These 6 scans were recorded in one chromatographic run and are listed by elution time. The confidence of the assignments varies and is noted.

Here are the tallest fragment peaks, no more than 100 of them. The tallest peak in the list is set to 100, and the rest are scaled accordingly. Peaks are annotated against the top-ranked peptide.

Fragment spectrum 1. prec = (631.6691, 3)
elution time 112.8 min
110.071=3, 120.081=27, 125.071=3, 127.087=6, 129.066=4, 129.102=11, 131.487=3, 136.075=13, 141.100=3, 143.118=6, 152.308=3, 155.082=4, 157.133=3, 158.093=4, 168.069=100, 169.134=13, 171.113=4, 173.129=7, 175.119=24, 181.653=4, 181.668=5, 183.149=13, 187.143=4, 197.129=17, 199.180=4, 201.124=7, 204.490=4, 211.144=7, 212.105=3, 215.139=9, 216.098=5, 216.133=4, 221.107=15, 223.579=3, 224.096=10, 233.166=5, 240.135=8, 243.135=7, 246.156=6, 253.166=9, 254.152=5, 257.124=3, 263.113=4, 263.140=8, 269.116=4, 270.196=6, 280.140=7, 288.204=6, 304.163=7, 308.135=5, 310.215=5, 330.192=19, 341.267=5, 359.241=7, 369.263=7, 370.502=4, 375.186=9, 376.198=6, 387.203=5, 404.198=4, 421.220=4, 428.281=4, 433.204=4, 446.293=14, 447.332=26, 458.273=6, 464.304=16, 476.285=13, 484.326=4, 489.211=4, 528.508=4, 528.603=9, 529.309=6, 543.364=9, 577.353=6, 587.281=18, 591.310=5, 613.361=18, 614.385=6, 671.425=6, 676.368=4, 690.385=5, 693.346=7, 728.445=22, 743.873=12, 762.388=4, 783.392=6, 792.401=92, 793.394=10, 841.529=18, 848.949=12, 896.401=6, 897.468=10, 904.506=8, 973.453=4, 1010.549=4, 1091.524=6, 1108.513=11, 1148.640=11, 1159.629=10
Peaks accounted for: y1-NH3 = 158.093, a2 = 169.134, y1 = 175.119, b2 = 197.129, b3 = 310.215, y4-H2O = 458.273, y4 = 476.285, y15^3 = 528.603, y5 = 591.310, y6 = 690.385, y13^2 = 693.346, y14^2 = 743.873, y15-H2O^2 = 783.392, y15^2 = 792.401, y16^2 = 848.949, y17^2 = 897.468, y8 = 904.506
Best candidate: VPIPTGSVTDLTVDLSTR, carrying a sodium ion in place of a proton (+21.982 Da) at an undetermined site
Probability: 0.90

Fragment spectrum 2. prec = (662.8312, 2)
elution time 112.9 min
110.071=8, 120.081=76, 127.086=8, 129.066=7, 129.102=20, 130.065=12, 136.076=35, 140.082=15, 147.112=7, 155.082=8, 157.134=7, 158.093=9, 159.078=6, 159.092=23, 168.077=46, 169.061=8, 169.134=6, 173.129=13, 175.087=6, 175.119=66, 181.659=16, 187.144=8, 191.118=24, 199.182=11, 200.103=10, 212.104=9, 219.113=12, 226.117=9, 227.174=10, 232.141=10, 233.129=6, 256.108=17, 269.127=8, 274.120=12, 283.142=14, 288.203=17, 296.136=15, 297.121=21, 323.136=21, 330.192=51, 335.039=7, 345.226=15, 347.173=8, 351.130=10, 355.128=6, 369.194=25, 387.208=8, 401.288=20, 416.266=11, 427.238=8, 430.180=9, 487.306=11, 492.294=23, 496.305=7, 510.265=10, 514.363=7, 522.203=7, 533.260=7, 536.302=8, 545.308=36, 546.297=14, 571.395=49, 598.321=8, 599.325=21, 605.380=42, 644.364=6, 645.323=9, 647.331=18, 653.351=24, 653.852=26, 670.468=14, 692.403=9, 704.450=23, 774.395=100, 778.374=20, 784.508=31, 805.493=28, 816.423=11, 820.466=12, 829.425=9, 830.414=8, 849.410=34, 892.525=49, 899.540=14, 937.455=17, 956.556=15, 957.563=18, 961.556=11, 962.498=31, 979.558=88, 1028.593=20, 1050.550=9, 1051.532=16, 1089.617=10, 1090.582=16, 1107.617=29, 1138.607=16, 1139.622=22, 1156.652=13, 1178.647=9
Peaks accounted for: imm Y = 136.076, y1-NH3 = 158.093, imm W = 159.092, y1 = 175.119, b2-H2O = 256.108, b2 = 274.120, y3 = 345.226, b3-H2O = 369.194, b3 = 387.208, internal PMGGS = 430.180, y6 = 546.297, b5 = 647.331, y8 = 774.395, b6 = 778.374, y9 = 937.455, y10 = 1050.550
Best candidate: WSLYPMGGSAVR at M+1
Probability: 0.99
Bonds covered: 7 of 11
Residues whose order the peaks leave open: W1-S2, G7-S9, A10-V11

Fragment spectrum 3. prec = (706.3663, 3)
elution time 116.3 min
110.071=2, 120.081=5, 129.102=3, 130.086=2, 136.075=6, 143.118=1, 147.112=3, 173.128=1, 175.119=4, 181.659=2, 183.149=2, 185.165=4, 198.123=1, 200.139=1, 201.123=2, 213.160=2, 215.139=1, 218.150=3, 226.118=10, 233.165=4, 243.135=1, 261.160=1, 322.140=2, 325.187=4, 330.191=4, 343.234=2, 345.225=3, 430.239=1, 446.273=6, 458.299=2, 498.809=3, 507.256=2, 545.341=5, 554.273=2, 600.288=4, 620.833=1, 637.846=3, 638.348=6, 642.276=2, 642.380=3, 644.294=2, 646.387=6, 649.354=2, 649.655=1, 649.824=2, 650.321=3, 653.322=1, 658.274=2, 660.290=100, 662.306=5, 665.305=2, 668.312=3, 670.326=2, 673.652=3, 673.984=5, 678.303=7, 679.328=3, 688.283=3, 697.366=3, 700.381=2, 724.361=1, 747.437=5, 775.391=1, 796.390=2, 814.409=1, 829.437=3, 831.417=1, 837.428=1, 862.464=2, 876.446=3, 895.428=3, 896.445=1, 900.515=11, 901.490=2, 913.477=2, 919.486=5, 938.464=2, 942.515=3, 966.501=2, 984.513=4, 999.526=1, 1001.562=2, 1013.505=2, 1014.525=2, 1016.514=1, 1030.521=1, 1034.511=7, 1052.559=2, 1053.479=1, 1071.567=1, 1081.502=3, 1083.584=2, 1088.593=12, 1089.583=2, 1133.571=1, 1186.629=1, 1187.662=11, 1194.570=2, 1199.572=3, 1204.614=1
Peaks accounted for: imm H = 110.071, imm F = 120.081, y1 = 175.119, a2 = 233.165, b2 = 261.160, y3 = 345.225, y4 = 446.273, y5 = 545.341, y6 = 646.387, y7 = 747.437, b7 = 814.409, y8 = 862.464, b8-NH3 = 896.445, b8 = 913.477, y9 = 919.486, b9-H2O = 966.501, b9 = 984.513, y10 = 1034.511, b10 = 1083.584, y11 = 1133.571, y12 = 1204.614
Best candidate: FLTN[Deamidated]HTVVAVDGDTTVTGLR
Probability: 0.90
Bonds covered: 13 of 19
Residues whose order the peaks leave open: F1-L2, T3-V7, G18-L19

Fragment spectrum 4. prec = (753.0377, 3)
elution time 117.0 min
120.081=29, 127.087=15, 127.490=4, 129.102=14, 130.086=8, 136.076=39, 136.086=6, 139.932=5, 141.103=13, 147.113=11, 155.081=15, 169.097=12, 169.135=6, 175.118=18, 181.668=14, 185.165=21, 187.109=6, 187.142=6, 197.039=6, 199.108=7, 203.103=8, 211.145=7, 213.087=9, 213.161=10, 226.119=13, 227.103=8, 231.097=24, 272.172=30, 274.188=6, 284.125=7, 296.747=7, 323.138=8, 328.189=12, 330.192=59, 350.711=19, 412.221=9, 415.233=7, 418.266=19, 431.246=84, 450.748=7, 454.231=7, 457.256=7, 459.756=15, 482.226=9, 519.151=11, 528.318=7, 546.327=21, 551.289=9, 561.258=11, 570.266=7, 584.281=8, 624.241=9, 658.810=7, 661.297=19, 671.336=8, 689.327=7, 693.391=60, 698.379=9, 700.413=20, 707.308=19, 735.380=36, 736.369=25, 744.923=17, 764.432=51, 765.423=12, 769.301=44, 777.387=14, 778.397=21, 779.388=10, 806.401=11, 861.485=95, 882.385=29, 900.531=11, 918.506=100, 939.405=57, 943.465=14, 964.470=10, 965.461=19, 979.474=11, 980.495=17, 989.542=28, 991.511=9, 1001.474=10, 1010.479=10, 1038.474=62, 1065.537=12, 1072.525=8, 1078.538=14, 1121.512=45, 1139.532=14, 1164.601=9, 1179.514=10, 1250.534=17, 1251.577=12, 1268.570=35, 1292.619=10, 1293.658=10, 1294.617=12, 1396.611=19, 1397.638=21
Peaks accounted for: imm F = 120.081, internal GP-CO = 127.087, y1-H2O = 129.102, y1-NH3 = 130.086, imm Y = 136.076, internal PA-CO = 141.103, y1 = 147.113, internal GP = 155.081, internal PA = 169.097, internal TE-CO = 203.103, internal PL = 211.145, internal TE-H2O = 213.087, internal AGP = 226.119, internal TE = 231.097, y4 = 418.266, y8^2 = 431.246, y9-H2O^2 = 450.748, y9^2 = 459.756, b4 = 519.151, y5-H2O = 528.318, y5 = 546.327, y11-NH3^2 = 551.289, b10-H2O^2 = 561.258, b10^2 = 570.266, b12-H2O^2 = 661.297, y6 = 693.391, y7 = 764.432, b6 = 769.301, y8 = 861.485, b7 = 882.385, y9 = 918.506, b8 = 939.405, y10 = 989.542, a9 = 1010.479, b9 = 1038.474, b10-H2O = 1121.512, b10 = 1139.532, b11 = 1268.570, b13 = 1396.611
Best candidate: C[Pyro-carbamidomethyl]DYPLHLGVTEAGPAFQGTIK
Probability: 0.70
Competing matches: anything else (confidence 0.30)

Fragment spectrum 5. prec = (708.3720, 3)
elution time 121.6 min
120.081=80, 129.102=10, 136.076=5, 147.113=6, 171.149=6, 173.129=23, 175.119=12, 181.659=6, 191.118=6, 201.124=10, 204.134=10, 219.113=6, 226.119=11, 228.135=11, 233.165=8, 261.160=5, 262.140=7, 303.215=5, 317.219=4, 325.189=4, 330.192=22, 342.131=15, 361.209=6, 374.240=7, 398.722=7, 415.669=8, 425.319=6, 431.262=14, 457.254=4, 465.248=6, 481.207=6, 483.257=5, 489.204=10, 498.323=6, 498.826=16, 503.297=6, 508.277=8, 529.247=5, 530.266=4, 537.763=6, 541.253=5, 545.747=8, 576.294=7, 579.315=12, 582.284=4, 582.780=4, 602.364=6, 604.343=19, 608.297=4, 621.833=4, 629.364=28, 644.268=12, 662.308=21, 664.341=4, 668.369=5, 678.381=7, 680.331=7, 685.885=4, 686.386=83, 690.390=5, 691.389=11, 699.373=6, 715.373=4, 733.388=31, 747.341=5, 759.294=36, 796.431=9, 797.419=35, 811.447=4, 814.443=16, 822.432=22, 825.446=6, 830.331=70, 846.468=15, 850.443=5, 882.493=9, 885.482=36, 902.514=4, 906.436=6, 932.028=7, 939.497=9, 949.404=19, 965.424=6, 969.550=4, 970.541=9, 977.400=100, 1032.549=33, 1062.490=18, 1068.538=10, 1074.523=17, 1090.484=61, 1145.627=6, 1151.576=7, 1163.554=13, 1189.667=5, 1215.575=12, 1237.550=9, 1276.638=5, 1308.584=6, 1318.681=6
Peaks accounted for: a2 = 171.149, y1 = 175.119, y4 = 503.297, b11^2 = 582.284, y5 = 604.343, b7 = 691.389, y6-H2O = 715.373, y6 = 733.388, b8 = 822.432, y7 = 846.468, b11 = 1163.554, b12 = 1276.638
Best candidate: VVVAHGQMPEDLLETTVQR at M+1
Probability: 0.90
Bonds covered: 8 of 18
Residues whose order the peaks leave open: V1-Q7, P9-D11, T16-Q18

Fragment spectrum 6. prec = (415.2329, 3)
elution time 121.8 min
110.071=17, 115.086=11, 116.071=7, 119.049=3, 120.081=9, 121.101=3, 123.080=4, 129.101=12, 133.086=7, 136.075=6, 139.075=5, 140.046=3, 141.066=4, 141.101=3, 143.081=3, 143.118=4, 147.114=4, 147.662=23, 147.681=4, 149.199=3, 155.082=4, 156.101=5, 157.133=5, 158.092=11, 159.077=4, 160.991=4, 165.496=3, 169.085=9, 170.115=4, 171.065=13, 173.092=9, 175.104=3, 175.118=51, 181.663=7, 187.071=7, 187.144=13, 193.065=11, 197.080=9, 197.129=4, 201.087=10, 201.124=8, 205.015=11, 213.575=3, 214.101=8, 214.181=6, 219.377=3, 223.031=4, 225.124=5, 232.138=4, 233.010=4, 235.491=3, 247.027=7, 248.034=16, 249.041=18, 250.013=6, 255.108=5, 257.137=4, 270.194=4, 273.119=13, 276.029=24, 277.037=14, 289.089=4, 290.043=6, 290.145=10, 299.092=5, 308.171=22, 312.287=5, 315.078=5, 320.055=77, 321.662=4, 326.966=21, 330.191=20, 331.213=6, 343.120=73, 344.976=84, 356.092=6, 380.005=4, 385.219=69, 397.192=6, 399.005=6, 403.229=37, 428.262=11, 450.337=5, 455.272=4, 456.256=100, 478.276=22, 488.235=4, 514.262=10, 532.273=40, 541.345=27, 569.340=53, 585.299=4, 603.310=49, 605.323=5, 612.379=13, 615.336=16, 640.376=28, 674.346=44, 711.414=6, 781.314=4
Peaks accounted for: y1-NH3 = 158.092, y1 = 175.118, b2 = 270.194, y2-NH3 = 273.119, y2 = 290.145, b3 = 385.219, y3 = 403.229, a4 = 428.262, b4 = 456.256, y4-H2O = 514.262, y4 = 532.273, a5 = 541.345, b5 = 569.340, y5-H2O = 585.299, y5 = 603.310, a6 = 612.379, b6 = 640.376, y6 = 674.346, b7 = 711.414
Best candidate: RLDAIAAELDR at M+1
Probability: 0.99
Bonds covered: 9 of 10
Residues whose order the peaks leave open: R1-L2

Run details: Organism: Mycobacterium tuberculosis H37Rv. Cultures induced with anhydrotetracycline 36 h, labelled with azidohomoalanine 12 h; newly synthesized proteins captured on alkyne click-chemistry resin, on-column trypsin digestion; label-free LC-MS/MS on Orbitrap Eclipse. The protease here was trypsin. Instrument for these spectra: Orbitrap Eclipse.